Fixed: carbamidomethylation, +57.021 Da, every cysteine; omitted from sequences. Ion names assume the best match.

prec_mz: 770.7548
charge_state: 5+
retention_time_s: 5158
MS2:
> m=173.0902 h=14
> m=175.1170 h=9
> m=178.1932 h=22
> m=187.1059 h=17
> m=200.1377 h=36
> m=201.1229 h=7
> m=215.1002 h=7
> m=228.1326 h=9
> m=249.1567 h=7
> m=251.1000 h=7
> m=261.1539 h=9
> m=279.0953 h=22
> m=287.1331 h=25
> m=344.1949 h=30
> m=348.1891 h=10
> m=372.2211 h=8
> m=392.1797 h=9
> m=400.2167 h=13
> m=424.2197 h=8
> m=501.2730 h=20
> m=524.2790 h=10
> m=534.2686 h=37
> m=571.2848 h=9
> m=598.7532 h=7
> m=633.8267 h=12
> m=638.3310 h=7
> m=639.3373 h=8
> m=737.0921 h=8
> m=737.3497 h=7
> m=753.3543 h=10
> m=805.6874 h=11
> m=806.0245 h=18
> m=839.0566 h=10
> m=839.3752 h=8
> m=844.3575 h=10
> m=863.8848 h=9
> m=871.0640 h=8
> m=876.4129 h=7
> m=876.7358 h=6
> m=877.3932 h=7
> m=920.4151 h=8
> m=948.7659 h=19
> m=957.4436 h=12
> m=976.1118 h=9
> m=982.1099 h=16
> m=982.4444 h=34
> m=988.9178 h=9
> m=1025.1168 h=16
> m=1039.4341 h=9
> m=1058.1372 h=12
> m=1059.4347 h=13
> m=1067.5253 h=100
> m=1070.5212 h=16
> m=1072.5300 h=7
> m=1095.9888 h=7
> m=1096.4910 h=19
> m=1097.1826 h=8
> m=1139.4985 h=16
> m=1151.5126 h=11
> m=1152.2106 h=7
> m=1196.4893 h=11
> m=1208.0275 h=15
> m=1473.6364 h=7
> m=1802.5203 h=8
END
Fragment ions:
* 175.1170 = y1 +R
* 501.2730 = y4 +PTQ
* 638.3310 = y5 +H
* 1059.4347 = y8 +CCT
* 1196.4893 = y9 +H
* 598.7532 = y9++
* 988.9178 = y16++
* 1039.4341 = y17++ +T
* 1095.9888 = y18++ +L
* 1139.4985 = y19++ +S
* 1208.0275 = y20++ +H
* 805.6874 = y20+++
* 876.4129 = y22+++ +LV
* 982.1099 = y25+++ +TSE
* 1025.1168 = y26+++ +E
* 1058.1372 = y27+++ +V
* 1096.4910 = y28+++ +D
* 173.0902 = b2 +TA
* 287.1331 = b3 +N
* 400.2167 = b4 +L
* 957.4436 = b18-NH3++
* 372.2211 = a4
* 392.1797 = internal-LYD
* 806.0245 = y20+++ M+1
* 982.4444 = y25+++ M+1
Best candidate: TANLYDVETSELVHSLTGHDQELTHCCTHPTQR - 0.99
Modified residues: only the fixed ones; Calculated monoisotopic mass: 3848.7482 Da; Share of listed intensity explained: 38%; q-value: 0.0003; Protein match: WD repeat-containing protein 37 (WDR37, Q9Y2I8); Protein positions: 304-336; Taxon: Homo sapiens

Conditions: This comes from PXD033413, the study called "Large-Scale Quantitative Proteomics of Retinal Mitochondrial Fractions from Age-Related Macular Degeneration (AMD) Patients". The sample comes from Homo sapiens. Experimental condition: material: retinal pigment epithelium, organelle-enriched fraction; clinical group: no AMD (Minnesota Grading System stage 1). Peptides were produced with trypsin as the protease. Measured on Orbitrap Fusion Lumos.